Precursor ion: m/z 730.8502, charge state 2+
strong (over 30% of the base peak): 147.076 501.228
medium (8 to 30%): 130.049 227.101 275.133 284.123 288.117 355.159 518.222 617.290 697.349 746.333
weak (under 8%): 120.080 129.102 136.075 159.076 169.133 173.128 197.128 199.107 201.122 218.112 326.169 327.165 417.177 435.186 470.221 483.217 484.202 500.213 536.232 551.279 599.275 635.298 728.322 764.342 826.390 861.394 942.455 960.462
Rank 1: TGEFTVEPVPEGAQ - secure, 99%
Modifications: none; Precursor mass error: +1.9 ppm; Matched intensity: 92%; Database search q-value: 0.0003; Protein match: Basement membrane-specific heparan sulfate proteoglycan core protein (HSPG2, P98160); Taxon: Homo sapiens; Neutral mass: 1459.686 Da; Order not shown by the fragments: T1-G2, P10-E11
Fragment annotation: 120.080 -> F immonium; 130.049 -> y1-NH3; 147.076 -> y1; 159.076 -> b2; 169.133 -> internal PV-CO; 173.128 -> internal TV-CO; 197.128 -> internal PV; 199.107 -> internal EP-CO; 201.122 -> internal TV; 218.112 -> y2; 227.101 -> internal EP; 275.133 -> y3; 284.123 -> internal PEG; 288.117 -> b3; 326.169 -> internal VEP; 355.159 -> internal PEGA; 417.177 -> b4-H2O; 435.186 -> b4; 483.217 -> y5-H2O; 484.202 -> y5-NH3; 501.228 -> y5; 518.222 -> b5-H2O; 536.232 -> b5; 551.279 -> internal PVPEGA; 617.290 -> b6-H2O; 635.298 -> b6; 697.349 -> y7; 746.333 -> b7-H2O; 764.342 -> b7; 826.390 -> y8; 861.394 -> b8; 942.455 -> b9-H2O; 960.462 -> b9

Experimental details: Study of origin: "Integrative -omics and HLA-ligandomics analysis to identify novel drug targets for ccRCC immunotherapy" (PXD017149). The sample originates from Homo sapiens. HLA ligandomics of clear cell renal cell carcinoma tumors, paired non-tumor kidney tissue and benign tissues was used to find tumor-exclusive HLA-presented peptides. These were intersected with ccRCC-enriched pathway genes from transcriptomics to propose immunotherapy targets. Sample details: material: tumor tissue; clinical group: clear cell renal cell carcinoma; extract: HLA class II peptides (Tü39 and L243 immunoprecipitation). Note that the peptides were measured with no protease digestion. Mass spectrometer: LTQ Orbitrap. Fragmentation method: HCD.